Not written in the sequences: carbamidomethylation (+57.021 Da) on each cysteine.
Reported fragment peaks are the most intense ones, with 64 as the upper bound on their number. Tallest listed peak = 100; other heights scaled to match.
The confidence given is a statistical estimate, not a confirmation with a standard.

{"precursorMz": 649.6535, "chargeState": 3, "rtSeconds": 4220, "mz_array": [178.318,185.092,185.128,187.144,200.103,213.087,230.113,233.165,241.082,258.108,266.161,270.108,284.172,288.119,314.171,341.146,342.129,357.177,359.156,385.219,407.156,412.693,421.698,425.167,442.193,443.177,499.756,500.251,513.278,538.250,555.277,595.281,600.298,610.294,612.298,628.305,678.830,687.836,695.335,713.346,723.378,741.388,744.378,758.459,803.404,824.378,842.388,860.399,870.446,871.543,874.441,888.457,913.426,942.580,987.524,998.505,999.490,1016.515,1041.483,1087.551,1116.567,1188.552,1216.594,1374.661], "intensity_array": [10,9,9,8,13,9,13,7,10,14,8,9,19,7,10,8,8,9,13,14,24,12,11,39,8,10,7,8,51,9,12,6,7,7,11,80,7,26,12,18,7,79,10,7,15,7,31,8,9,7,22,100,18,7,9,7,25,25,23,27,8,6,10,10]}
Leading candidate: QETTLGTEAQFLDGATHK, probability 99%
Calculated mass: 1945.9381 Da; Error: +0.3 ppm; Share of listed intensity explained: 75%; Bonds covered: 13 of 17; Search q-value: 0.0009; Termini: one end was not made by the enzyme; Stretches of unproven order: Q1-E2, G6-T7, G14-A15, H17-K18
Ion assignments: 200.103 [internal AQ], 230.113 [a2], 241.082 [b2-NH3], 258.108 [b2], 266.161 [y2-H2O], 270.108 [internal GTE-H2O], 284.172 [y2], 288.119 [internal GTE], 341.146 [b3-H2O], 342.129 [b3-NH3], 357.177 [internal LDGA], 359.156 [b3], 385.219 [y3], 442.193 [b4-H2O], 443.177 [b4-NH3], 499.756 [y9-H2O 2+], 500.251 [y9-NH3 2+], 513.278 [y5], 555.277 [b5-H2O], 610.294 [y6-H2O], 612.298 [b6-H2O], 628.305 [y6], 678.830 [y13-H2O 2+], 687.836 [y13 2+], 713.346 [b7-H2O], 723.378 [y7-H2O], 741.388 [y7], 744.378 [y14 2+], 842.388 [b8-H2O], 860.399 [b8], 870.446 [y8-H2O], 888.457 [y8], 913.426 [b9-H2O], 998.505 [y9-H2O], 999.490 [y9-NH3], 1016.515 [y9], 1041.483 [b10-H2O], 1087.551 [y10], 1188.552 [b11-H2O], 1216.594 [y11], 1374.661 [y13]

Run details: Sample conditions: organism: Homo sapiens; method: Orbitrap Fusion Lumos, trypsin digest, EThcD. Digestion: trypsin. Ions fragmented via HCD.